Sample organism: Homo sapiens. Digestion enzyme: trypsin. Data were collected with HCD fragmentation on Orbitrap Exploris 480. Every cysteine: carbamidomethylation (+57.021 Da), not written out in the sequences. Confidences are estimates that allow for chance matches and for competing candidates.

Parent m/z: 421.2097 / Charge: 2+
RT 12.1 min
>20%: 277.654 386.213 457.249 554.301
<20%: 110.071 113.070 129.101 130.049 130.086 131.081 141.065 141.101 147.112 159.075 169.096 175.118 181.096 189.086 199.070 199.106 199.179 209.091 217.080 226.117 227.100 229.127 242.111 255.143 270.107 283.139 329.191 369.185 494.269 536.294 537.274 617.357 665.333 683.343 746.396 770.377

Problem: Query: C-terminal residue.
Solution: Arginine, symbol R.

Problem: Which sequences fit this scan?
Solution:
  ASEPAGGPR 0.99

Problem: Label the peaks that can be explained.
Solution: 131.08 (a2); 141.07 (b2-H2O); 141.10 (int PA-CO); 159.08 (b2); 169.10 (int PA); 175.12 (y1); 189.09 (int SE-CO); 199.07 (int SE-H2O); 199.11 (int EP-CO); 209.09 (int EP-H2O); 217.08 (int SE); 226.12 (int PAG); 227.10 (int EP); 229.13 (y5++); 255.14 (y2-NH3); 270.11 (b3-H2O); 277.65 (y6++); 283.14 (int PAGG); 329.19 (y3); 369.19 (y4-NH3); 386.21 (y4); 457.25 (y5); 537.27 (y6-NH3); 554.30 (y6); 665.33 (y7-H2O); 683.34 (y7); 770.38 (y8)

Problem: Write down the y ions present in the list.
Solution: y1, y3, y4, y5, y6, y7 and y8.

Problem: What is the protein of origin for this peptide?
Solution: Ataxin-2-like protein (ATXN2L, Q8WWM7), residues 167 to 175.